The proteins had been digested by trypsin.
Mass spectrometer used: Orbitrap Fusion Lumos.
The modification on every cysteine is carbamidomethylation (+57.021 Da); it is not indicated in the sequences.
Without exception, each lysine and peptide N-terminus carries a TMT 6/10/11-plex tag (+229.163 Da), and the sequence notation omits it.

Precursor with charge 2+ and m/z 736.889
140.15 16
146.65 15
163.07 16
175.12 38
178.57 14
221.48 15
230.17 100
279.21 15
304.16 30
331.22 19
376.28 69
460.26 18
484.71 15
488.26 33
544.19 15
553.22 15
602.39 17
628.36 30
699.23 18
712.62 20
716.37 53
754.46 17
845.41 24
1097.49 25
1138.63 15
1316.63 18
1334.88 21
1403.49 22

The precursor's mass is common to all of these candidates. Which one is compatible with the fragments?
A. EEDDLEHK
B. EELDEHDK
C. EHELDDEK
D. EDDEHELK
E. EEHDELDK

EELDEHDK, listed as B. Count the b and y ions that match: 3 for A, 6 for B, 2 for C, 2 for D and 3 for E.

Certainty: 0.90
Peak labels: 230.17 intact tag, 331.22 a1, 376.28 y1, 460.26 a2, 488.26 b2, 628.36 y3, 716.37 b4, 845.41 b5, 1097.49 b7